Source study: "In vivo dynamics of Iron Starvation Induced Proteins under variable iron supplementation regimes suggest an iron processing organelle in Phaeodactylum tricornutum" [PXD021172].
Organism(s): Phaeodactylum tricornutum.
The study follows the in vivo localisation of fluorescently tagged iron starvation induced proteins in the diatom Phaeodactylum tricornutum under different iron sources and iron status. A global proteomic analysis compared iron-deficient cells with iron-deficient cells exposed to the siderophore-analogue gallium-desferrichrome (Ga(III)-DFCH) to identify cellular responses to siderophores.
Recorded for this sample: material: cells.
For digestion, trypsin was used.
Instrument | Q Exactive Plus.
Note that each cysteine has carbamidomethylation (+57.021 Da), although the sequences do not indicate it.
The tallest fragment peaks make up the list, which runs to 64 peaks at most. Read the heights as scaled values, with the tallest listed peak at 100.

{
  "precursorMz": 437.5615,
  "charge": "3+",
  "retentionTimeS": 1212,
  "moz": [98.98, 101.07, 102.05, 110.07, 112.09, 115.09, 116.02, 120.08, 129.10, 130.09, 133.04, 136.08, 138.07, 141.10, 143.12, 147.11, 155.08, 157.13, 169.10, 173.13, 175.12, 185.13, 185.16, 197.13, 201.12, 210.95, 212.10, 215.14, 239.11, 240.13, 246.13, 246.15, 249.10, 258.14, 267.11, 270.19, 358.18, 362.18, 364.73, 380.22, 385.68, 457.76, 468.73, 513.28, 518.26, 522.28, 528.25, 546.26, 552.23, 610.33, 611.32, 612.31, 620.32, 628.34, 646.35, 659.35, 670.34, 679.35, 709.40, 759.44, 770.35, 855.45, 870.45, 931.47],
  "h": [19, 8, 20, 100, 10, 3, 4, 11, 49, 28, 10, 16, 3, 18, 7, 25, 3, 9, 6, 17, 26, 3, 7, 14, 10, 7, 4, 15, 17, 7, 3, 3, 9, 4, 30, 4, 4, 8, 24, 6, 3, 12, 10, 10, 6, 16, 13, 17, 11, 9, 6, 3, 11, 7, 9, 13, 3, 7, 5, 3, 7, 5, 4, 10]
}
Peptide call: HELGDLDRVEK
Match probability: 0.99
Other possibilities: none found
Modified residues: none
Bond coverage: 7 of 10
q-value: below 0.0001
Source protein: Endoribonuclease L-PSP/chorismate mutase-like domain-containing protein (PTTT1_LOCUS18517, A0A8J9T444)
Protein positions: 107-117
Measured neutral mass: 1309.663 Da
Matched peaks:
* 102.05 = immonium E
* 110.07 = immonium H
* 112.09 = immonium R-NH3
* 129.10 = y1-H2O
* 130.09 = y1-NH3
* 147.11 = y1
* 239.11 = a2
* 249.10 = b2-H2O
* 258.14 = y2-H2O
* 267.11 = b2
* 362.18 = b3-H2O
* 380.22 = y6²⁺
* 468.73 = b8²⁺
* 518.26 = b9²⁺
* 552.23 = b5
* 628.34 = y5-H2O
* 646.35 = y5
* 759.44 = y6
* 931.47 = y8